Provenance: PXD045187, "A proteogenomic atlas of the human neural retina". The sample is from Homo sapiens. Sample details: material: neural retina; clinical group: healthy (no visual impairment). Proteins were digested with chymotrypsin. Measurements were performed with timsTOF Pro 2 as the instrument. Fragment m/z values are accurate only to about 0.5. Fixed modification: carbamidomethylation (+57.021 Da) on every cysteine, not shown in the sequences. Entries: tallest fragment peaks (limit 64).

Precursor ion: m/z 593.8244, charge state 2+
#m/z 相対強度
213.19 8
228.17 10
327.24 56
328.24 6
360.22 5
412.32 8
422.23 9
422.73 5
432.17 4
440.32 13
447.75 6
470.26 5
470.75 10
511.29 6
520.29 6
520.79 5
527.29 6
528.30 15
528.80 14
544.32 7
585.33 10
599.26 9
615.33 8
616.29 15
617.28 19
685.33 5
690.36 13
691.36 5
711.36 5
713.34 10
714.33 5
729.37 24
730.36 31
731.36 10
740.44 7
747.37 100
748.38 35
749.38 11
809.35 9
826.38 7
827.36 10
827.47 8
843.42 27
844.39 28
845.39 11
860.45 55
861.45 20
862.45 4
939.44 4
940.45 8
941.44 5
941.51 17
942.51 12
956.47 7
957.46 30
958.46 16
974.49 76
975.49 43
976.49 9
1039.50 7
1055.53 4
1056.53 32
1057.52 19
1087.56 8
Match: VLNLGKDSNNL [confident]
Chemical formula: C50H87N15O18
Protein: Galectin-1 (LGALS1, P09382)
Protein positions: 32-42
Residues the ladder does not order: K6-D7
Matched peaks: 213.19 b2, 228.17 y2-H2O, 327.24 b3, 360.22 y3, 412.32 a4, 440.32 b4, 528.30 b10 2+, 690.36 y6, 691.36 y6 isotope, 729.37 y7-H2O, 730.36 y7-NH3, 731.36 y7-NH3 isotope, 740.44 b7, 747.37 y7, 748.38 y7 isotope, 827.36 b8, 843.42 y8-NH3, 860.45 y8, 861.45 y8 isotope, 941.51 b9, 942.51 b9 isotope, 956.47 y9-H2O, 957.46 y9-NH3, 958.46 y9-NH3 isotope, 974.49 y9, 975.49 y9 isotope, 1055.53 b10, 1087.56 y10